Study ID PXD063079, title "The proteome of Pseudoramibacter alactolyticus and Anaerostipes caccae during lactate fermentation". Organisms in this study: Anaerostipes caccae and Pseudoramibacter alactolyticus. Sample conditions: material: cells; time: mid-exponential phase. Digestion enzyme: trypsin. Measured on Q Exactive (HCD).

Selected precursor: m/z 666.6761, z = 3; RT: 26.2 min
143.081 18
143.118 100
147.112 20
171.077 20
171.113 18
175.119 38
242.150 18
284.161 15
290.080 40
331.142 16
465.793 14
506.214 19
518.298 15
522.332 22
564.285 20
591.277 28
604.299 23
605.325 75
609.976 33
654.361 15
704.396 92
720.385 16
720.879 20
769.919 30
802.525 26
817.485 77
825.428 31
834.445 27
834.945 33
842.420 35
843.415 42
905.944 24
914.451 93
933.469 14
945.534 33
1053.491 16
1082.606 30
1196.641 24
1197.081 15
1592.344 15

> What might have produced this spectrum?
GIC(+57.02)EVDKNHQLVSITER
Certainty: 0.99

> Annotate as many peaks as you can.
a2 143.12, b2 171.11, y1 175.12, int(QL) 242.15, int(C(+57.02)E) 290.08, b3 331.14, y4 518.30, b10^2+ 591.28, y5 605.33, y15^3+ 609.98, y11-17^2+ 654.36, y6 704.40, y12^2+ 720.39, y13^2+ 769.92, y7 817.49, y14-18^2+ 825.43, y14^2+ 834.45, y14^2+ isotope 834.95, y15-17^2+ 905.94, y15^2+ 914.45, y8 945.53, b9 1053.49, y9 1082.61, y10 1196.64